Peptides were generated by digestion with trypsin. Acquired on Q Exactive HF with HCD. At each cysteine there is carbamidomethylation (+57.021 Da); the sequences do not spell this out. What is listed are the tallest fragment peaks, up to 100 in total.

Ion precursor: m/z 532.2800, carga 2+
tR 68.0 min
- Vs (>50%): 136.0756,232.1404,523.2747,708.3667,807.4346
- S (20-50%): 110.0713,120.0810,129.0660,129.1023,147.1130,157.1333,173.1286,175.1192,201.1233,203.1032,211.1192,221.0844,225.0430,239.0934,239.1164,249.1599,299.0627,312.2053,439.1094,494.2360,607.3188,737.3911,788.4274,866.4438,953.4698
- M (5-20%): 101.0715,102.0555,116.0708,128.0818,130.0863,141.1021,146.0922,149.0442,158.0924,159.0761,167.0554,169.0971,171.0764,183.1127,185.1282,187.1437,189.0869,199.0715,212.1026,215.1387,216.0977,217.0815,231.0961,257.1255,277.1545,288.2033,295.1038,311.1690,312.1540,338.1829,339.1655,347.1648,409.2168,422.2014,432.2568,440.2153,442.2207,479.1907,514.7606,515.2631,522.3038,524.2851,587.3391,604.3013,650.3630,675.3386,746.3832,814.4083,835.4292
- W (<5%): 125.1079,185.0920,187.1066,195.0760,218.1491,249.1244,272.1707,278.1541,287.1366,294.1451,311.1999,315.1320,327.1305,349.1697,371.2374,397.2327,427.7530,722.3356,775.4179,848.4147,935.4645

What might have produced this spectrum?
1. QQVTLFDGR 99%

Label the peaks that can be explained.
232.1404: y2 | 708.3667: y6 | 807.4346: y7 | 523.2747: parent-H2O^2+ | 175.1192: y1 | 494.2360: y4 | 120.0810: imm(F) | 607.3188: y5 | 239.1164: b2-H2O | 257.1255: b2 | 101.0715: a1 | 440.2153: b4-NH3 | 347.1648: y3 | 338.1829: b3-H2O | 158.0924: y1-NH3 | 814.4083: b7-H2O | 339.1655: b3-NH3